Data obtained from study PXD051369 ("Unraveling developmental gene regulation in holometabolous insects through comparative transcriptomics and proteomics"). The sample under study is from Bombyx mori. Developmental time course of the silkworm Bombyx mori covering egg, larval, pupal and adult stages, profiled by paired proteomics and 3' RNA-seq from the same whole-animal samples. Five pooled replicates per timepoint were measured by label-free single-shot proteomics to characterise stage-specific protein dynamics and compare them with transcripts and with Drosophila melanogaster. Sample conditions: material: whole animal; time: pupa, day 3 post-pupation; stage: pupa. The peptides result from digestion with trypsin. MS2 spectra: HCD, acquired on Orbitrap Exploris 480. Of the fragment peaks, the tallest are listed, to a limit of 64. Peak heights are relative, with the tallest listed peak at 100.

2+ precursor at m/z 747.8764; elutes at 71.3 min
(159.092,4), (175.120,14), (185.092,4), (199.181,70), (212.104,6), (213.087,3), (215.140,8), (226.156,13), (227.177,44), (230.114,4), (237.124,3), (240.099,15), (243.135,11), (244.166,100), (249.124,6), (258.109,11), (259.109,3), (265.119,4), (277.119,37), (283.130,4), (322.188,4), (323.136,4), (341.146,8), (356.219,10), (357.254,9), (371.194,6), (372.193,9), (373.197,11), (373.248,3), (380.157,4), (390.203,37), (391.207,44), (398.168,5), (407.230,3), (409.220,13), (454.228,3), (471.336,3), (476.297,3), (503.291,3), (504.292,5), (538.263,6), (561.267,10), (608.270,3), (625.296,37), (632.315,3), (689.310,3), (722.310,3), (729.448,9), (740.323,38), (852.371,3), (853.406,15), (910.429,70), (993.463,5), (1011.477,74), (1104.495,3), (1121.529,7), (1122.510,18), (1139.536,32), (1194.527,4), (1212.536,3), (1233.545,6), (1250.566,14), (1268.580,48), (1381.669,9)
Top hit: ILEQTGLDSESFR
Posterior probability: 99%
Molecular formula: C64H103N17O24
Theoretical neutral mass: 1493.7362 Da
Bonds covered: 12 of 12
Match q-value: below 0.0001
Ions assigned:
y1	175.120
a2	199.181
QT-H2O internal	212.104
LE-CO internal	215.140
b2	227.177
QT internal	230.114
EQ-H2O internal	240.099
LE internal	243.135
EQ internal	258.109
y2	322.188
b3	356.219
LEQ internal	371.194
y3-H2O	391.207
y3	409.220
y4	538.263
y10-H2O++	561.267
y5-NH3	608.270
y5	625.296
y6-H2O	722.310
y6	740.323
y7	853.406
y8	910.429
y9-H2O	993.463
y9	1011.477
y10-H2O	1121.529
y10-NH3	1122.510
y10	1139.536
y11-H2O	1250.566
y11	1268.580
y12	1381.669